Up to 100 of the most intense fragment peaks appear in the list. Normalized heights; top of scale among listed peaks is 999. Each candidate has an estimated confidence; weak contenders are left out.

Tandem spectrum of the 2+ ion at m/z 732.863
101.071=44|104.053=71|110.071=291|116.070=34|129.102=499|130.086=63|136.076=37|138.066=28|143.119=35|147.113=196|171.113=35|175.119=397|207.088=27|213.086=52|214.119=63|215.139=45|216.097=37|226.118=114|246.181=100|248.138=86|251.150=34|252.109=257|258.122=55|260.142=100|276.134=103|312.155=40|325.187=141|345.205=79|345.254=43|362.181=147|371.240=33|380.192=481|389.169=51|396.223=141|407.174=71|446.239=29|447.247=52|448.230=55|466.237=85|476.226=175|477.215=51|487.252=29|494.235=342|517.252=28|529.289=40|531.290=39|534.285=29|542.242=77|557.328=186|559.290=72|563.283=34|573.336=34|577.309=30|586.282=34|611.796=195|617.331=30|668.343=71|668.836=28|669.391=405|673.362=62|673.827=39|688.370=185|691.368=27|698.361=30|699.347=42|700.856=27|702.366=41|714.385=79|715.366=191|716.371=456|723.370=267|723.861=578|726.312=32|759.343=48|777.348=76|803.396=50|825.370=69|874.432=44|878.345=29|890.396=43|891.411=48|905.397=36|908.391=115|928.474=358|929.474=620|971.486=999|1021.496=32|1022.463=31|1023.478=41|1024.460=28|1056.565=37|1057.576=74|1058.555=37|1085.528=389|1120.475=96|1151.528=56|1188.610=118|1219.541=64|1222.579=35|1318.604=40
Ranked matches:
1. ELHNPADMPDVVK (confidence 99%)
PTMs: none
Formula: C63H101N17O21S
Monoisotopic mass: 1463.7079 Da
Matched intensity: 51%
Bond coverage: 11 of 12
Fragment assignments: 971.49 -> y9 | 723.86 -> precursor-H2O++ | 129.10 -> y1-H2O | 380.19 -> b3 | 1085.53 -> y10 | 494.24 -> b4 | 110.07 -> immonium H | 252.11 -> internal-HN | 147.11 -> y1 | 611.80 -> y11++ | 557.33 -> y5 | 688.37 -> y6 | 476.23 -> b4-H2O | 362.18 -> b3-H2O | 908.39 -> b8 | 246.18 -> y2 | 1120.48 -> b10 | 466.24 -> a4 | 777.35 -> b7 | 668.34 -> y12++ | 104.05 -> immonium M | 1219.54 -> b11 | 130.09 -> y1-NH3 | 213.09 -> internal-PD | 803.40 -> y7 | 759.34 -> b7-H2O | 215.14 -> a2 | 874.43 -> y8 | 1318.60 -> b12 | 312.16 -> internal-PDV | 1222.58 -> y11 | 251.15 -> internal-LH
Probably mixed in: QFMKPEEALVDR, charge 2, m/z 731.87; its peaks: 175.12 -> y1 | 276.13 -> b2 | 407.17 -> b3 | 573.34 -> y5 | 928.47 -> y8 | 1056.57 -> y9

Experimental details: Proteins were subjected to digestion with trypsin. Acquisition: HCD on Orbitrap Exploris 480.